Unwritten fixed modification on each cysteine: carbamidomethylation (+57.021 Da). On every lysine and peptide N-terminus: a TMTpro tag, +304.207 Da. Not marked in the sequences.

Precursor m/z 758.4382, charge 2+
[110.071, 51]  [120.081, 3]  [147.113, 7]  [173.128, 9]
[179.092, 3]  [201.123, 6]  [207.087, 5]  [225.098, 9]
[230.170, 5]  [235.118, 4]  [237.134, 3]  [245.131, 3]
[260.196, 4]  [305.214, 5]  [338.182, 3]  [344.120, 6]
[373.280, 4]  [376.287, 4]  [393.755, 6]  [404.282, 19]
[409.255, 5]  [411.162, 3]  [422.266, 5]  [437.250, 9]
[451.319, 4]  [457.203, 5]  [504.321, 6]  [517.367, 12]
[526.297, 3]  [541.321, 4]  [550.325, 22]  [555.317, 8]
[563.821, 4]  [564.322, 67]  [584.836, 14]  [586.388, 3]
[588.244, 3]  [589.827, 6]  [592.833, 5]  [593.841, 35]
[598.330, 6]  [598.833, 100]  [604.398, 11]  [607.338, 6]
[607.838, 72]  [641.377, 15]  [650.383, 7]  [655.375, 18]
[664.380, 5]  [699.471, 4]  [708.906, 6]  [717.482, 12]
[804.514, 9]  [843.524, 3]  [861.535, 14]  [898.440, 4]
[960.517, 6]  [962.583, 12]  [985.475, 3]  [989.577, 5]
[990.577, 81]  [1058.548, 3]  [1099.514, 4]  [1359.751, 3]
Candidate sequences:
#1 VISLSGEHSIIG (confidence 0.99)
Modifications: only the fixed ones | Formula: C61[13C]7H115N15[15N]2O21 | Calculated monoisotopic mass: 1514.8629 Da | Precursor mass error: -0.7 ppm | Explained intensity: 69% | Bonds covered: 10 of 11 | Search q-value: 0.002 | Source protein: Superoxide dismutase [Cu-Zn] (Sod1, P08228) | Position in protein: 104-115 | Organism: Mus musculus | Observed mass: 1514.862 Da | Termini: one end was not made by the enzyme
Peak annotations:
- y5, 526.30
- b1, 404.28
- b2, 517.37
- b3, 604.40
- b4, 717.48
- b5, 804.51
- b6, 861.54
- b7, 990.58
- b8^2, 564.32
- b9^2, 607.84
- b10^2, 664.38
- b3-H2O, 586.39
- b4-H2O, 699.47
- b6-H2O, 843.52
- b8-H2O^2, 555.32
- b9-H2O^2, 598.83
- b10-H2O^2, 655.38
- a1, 376.29
- a7, 962.58
- internal IS-CO, 173.13
- internal IS, 201.12
- internal HS-H2O, 207.09
- internal HS, 225.10
- internal HSI, 338.18
- internal SGEH, 411.16
- imm(H), 110.07
- whole tag, 305.21

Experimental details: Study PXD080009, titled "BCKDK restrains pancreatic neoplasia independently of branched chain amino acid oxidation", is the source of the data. Sample origin: Mus musculus. Conditions of this sample: material: pancreas tissue; extract: phosphopeptide enrichment (Fe-NTA). Proteins were subjected to digestion with trypsin. The fragmentation method was HCD, and the measurements were made on Orbitrap Fusion Lumos.